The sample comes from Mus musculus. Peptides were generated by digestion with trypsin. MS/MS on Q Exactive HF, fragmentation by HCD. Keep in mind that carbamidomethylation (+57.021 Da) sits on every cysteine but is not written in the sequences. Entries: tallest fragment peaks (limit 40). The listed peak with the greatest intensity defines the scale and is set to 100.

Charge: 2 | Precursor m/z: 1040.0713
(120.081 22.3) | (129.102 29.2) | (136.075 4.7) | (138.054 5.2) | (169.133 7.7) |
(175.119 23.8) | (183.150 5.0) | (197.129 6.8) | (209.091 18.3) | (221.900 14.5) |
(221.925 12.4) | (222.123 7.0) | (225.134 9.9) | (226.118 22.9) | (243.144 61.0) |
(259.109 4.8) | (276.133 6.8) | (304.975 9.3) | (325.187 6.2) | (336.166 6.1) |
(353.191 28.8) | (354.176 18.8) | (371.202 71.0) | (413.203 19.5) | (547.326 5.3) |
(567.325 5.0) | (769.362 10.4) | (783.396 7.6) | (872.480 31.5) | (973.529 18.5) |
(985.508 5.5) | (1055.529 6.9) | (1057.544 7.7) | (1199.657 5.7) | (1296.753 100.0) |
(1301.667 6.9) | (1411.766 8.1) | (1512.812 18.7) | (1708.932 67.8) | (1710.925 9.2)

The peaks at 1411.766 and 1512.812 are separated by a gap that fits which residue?
Measured gap 101.046 versus residue mass 101.048: a match to threonine (T).

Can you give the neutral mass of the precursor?
The value is 2078.128 Da, the product of (m/z − 1.00728) and 2.

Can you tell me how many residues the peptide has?
The peptide is 19 residues long.

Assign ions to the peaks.
175.12 = y1 | 547.33 = y5 | 872.48 = y8 | 973.53 = y9 | 1296.75 = y12 | 1411.77 = y13 | 1512.81 = y14 | 1708.93 = y16 | 243.14 = b2 | 371.20 = b3 | 567.33 = b5 | 783.40 = b7 | 225.13 = b2-H2O | 226.12 = b2-NH3 | 353.19 = b3-H2O | 354.18 = b3-NH3 | 169.13 = internal PV-CO | 197.13 = internal PV | 325.19 = internal QPV | 413.20 = internal PVTD

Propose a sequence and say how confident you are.
- NKQPVTDPLLTPVETASIR (firm, 99%)

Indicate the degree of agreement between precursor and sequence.
The m/z should be 1040.0759 in theory, so the error is -4.4 ppm.

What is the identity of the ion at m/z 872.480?
The ion y8 accounts for m/z 872.480: the last 8 residues (PVETASIR), charge 1+.

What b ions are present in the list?
b2, b3, b5 and b7.